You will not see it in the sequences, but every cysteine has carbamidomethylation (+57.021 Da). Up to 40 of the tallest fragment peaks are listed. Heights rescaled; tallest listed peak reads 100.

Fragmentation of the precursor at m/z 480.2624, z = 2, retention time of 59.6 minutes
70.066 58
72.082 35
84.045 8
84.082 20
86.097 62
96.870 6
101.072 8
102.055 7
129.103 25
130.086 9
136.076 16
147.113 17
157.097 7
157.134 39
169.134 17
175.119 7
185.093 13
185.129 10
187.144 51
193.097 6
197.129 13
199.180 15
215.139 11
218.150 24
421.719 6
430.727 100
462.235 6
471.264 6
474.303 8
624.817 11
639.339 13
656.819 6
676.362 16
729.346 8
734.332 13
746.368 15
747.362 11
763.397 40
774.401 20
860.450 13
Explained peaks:
70.066  Imm-P
72.082  Imm-V
86.097  Imm-L/I
157.097  int. PS-CO
169.134  a2
175.119  y1
185.093  int. PS
197.129  b2
421.719  y8-H2O²⁺
430.727  y8²⁺
474.303  y4
676.362  y6
746.368  y7-NH3
763.397  y7
860.450  y8
ID: VPSSDIVSR (confident)
Modifications: none
Monoisotopic mass: 958.5084 Da
Observed mass: 958.510 Da
Residues whose order the peaks leave open: S4-D5, I6-S8

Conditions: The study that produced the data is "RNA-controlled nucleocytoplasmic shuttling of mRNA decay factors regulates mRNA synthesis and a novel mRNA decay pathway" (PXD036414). The origin of the sample is Saccharomyces cerevisiae. Conditions of this sample: treatment: anti-FLAG pull-down (bait Xrn1-FLAG); extract: SDS-PAGE in-gel tryptic digest. Protease used: trypsin. Instrument = Q Exactive; fragmentation = HCD.